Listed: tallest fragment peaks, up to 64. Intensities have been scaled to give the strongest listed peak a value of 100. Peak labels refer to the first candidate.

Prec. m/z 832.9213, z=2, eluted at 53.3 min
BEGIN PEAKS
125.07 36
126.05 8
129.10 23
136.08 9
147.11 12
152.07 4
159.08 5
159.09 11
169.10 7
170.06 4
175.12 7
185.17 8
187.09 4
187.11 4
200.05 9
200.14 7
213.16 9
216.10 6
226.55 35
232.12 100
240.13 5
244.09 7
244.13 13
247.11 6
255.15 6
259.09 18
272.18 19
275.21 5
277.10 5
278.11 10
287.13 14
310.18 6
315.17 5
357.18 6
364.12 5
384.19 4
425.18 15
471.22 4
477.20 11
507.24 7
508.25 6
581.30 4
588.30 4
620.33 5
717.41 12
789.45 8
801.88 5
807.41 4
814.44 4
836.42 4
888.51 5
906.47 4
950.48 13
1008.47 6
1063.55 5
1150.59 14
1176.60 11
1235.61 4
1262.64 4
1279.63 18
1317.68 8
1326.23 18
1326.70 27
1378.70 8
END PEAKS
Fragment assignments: 175.12 y1 | 508.25 y4 | 836.42 y7 | 950.48 y8 | 1063.55 y9 | 1150.59 y10 | 1279.63 y11 | 1378.70 y12 | 159.08 b2 | 287.13 b3
Best hit: SAQVESLNSQLMTTR, fairly high
PTMs: none
Chemical formula: C67H117N21O26S
Error: +4.9 ppm
Share of listed intensity explained: 14%
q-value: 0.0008
Protein: S-layer protein (Ferpe_0779, H9UBK3)
Residues: 391-405
Termini: one end was not made by the enzyme
Stretches of unproven order: S1-A2, S9-L11, M12-T14

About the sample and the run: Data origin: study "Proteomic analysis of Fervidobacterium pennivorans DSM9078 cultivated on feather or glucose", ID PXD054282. Sample origin: Fervidobacterium pennivorans DSM 9078. Sample conditions: strain: DSM 9078; genome: CP003260. The proteins were cleaved with trypsin. Spectra were acquired on Orbitrap Exploris 480.